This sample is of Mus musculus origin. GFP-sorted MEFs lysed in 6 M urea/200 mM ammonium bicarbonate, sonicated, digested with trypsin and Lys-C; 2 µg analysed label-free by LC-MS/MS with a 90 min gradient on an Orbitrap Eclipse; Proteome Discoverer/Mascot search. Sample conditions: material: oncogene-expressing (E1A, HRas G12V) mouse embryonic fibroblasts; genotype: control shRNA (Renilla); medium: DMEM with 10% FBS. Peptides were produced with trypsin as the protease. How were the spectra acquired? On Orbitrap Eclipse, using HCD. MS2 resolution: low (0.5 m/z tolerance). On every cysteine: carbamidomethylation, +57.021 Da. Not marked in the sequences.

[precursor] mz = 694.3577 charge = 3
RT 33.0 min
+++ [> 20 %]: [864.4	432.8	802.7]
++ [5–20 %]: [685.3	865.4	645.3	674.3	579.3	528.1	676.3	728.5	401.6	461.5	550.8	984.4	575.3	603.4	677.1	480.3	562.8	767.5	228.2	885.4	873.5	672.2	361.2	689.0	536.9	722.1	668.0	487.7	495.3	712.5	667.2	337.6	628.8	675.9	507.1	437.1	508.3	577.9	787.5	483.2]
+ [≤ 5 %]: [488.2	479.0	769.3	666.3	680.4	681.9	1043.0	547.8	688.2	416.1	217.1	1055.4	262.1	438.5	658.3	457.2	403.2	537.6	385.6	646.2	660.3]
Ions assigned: 579.3 [y(5)], 680.4 [y(6)], 767.5 [y(7)], 864.4 [y(8)], 432.8 [y(8) 2+], 575.3 [b(5)], 674.3 [b(6)], 802.7 [b(7)], 401.6 [b(7) 2+], 873.5 [b(8)], 550.8 [b(11)-H2O 2+], 865.4 [y(8) 13C]
Suggested sequence: RTDMAVQATGSVPSTPVAHR (prob. 99%)
PTMs: none | Theoretical neutral mass: 2080.0484 Da | Error: +1.4 ppm | Share of listed intensity explained: 42% | Cleavages seen: 8 of 19 | Measured neutral mass: 2080.051 Da | Order not shown by the fragments: R1-A5, T9-V12, P16-R20